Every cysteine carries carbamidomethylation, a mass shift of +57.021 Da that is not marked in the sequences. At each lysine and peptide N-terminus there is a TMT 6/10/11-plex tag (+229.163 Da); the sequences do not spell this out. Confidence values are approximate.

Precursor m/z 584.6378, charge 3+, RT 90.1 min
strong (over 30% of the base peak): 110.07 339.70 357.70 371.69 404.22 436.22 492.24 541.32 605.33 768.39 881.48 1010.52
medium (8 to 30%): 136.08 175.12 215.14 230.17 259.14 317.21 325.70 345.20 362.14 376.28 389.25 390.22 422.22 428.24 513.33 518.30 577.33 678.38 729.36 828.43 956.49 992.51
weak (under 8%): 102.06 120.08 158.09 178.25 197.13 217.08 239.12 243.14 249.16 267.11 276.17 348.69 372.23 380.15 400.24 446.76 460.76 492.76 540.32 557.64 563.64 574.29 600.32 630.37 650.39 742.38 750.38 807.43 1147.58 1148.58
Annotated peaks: y1+ 175.12, y2+ 276.17, y3+ 389.25, y4+ 518.30, y6+ 768.39, y7+ 881.48, y8+ 1010.52, b1+ 345.20, b2+ 492.24, b3+ 605.33, b4+ 742.38, b4++ 371.69, b5++ 436.22, b6++ 492.76, b7+ 1147.58, b7++ 574.29, y1-NH3+ 158.09, y2-NH3+ 259.14, y3-NH3+ 372.23, y6-H2O+ 750.38, y8-H2O+ 992.51, b2-CH4SO+ 428.24, b3-CH4SO+ 541.32, b4-CH4SO+ 678.38, b5-CH4SO+ 807.43, a1+ 317.21, a3+ 577.33, int LT-H2O 197.13, int LT 215.14, int SE 217.08, int HE-CO 239.12, int EI 243.14, int HE 267.11, int YSE-H2O 362.14, int YSE 380.15, immonium E 102.06, immonium H 110.07, immonium Y 136.08, cleaved tag 230.17, b7+ M+1 1148.58
Candidates, best first:
  DM[+15.9949]LHEIYSELTR, probability 99%
Modifications: oxidation on M2; Calculated mass: 1750.8763 Da; Precursor error: +8.7 ppm; Share of listed intensity explained: 73%; Protein: Heat-inducible transcription repressor HrcA (hrcA, B8FUN6); Taxon: Desulfitobacterium hafniense; Order not shown by the fragments: none

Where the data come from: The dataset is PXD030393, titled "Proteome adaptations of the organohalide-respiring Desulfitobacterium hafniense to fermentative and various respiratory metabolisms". Sample: Desulfitobacterium hafniense DCB-2. Conditions of this sample: strain: DCB-2; material: cells; extract: OFF-Gel peptide fraction; fraction: 02. Peptides were generated by digestion with trypsin. The measurements used Orbitrap Fusion Lumos as the mass spectrometer and HCD for fragmentation.